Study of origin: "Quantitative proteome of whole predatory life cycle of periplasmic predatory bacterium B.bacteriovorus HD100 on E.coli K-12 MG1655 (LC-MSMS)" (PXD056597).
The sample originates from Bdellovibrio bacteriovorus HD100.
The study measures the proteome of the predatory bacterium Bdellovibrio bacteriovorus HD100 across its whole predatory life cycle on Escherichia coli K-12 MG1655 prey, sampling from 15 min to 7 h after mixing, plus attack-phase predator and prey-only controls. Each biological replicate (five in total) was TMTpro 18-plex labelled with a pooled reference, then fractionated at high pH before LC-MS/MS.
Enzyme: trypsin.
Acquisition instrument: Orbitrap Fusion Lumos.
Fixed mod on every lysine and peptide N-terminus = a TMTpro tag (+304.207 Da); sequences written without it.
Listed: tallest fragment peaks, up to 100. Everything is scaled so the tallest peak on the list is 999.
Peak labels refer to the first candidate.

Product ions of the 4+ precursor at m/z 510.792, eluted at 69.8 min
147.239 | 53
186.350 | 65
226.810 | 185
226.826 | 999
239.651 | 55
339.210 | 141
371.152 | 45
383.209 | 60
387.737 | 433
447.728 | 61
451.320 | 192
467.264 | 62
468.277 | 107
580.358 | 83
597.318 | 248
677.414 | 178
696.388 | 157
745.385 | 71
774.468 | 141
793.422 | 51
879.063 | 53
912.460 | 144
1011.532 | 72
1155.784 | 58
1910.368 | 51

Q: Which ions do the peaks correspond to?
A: 451.320: y1, 580.358: y2, 677.414: y3, 339.210: y3(2+), 774.468: y4, 387.737: y4(2+), 468.277: b1, 597.318: b2, 696.388: b3, 912.460: b5, 1011.532: b6

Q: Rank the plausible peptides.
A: YEVSEVIAAPPEK
Assignment confidence: confident, 99%

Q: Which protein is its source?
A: Polyketide cyclase (Bd3674, Q6MH82), residues 29 to 41.